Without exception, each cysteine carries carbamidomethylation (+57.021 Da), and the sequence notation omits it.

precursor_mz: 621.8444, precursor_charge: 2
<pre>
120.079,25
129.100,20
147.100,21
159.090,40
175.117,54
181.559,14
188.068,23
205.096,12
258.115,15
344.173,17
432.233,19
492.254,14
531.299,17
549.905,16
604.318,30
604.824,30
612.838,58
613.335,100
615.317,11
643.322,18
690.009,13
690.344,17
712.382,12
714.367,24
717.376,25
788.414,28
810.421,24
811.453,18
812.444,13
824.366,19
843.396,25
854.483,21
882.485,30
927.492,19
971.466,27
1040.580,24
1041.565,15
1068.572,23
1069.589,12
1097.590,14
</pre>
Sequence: QGIRAWVAWR [99%]
Calculated mass: 1241.6782 Da
Mass error: -3.1 ppm
Matched intensity: 52%
Species: Homo sapiens
Neutral mass: 1241.674 Da
Order not shown by the fragments: Q1-R4
What each peak is: 159.090 is immonium W; 175.117 is y1; 344.173 is y2-NH3; 432.233 is y3; 531.299 is y4; 612.838 is p-H2O 2+; 613.335 is p-NH3 2+; 712.382 is b6; 717.376 is y5; 788.414 is y6; 811.453 is b7; 882.485 is b8; 927.492 is y7-NH3; 1040.580 is y8-NH3; 1068.572 is b9; 1097.590 is y9-NH3

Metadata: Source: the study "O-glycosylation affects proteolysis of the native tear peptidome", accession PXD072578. Sample: Homo sapiens. Sample details: material: tear fluid; extract: endogenous peptides (10 kDa filtrate). No enzymatic digestion preceded the measurement of these peptides. Acquired on Orbitrap Eclipse with HCD.